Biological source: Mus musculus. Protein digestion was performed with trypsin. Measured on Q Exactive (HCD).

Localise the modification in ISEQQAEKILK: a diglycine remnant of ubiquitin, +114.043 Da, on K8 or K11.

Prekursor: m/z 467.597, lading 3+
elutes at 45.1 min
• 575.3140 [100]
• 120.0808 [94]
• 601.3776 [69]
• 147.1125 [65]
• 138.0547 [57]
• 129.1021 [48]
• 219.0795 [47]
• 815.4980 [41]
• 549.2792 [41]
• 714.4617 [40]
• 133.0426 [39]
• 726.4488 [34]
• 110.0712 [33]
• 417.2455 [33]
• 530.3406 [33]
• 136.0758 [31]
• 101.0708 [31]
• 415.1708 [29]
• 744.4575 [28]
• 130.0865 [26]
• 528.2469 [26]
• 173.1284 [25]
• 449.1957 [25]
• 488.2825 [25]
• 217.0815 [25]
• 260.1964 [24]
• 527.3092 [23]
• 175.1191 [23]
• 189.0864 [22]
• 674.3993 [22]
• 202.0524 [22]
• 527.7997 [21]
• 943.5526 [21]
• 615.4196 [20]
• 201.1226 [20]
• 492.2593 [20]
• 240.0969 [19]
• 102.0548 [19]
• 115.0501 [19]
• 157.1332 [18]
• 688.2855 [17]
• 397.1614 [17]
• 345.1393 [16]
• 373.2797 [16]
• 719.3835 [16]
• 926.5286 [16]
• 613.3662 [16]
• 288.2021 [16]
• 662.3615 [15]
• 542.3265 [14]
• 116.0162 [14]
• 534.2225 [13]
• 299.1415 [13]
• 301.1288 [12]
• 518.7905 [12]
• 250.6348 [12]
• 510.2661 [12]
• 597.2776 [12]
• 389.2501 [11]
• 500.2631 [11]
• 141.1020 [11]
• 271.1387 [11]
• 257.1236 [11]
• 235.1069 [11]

Site: K8. Peptide: ISEQQAEK(+114.04)ILK. K8 accounts for y1 at 147.1125, y2 at 260.1964 and y3 at 373.2797, which K11 cannot do.

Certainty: very high, 99%
Interpreted peaks:
- y1, 147.1125
- y2, 260.1964
- y3, 373.2797
- y4, 615.4196
- y5, 744.4575
- y6, 815.4980
- y7, 943.5526
- b2, 201.1226
- y1-H2O, 129.1021
- y1-NH3, 130.0865
- y5-H2O, 726.4488
- y7-NH3, 926.5286
- y8-H2O^2, 527.3092
- y8-NH3^2, 527.7997
- a2, 173.1284
- internal-SEQ, 345.1393
- Q immonium, 101.0708
- E immonium, 102.0548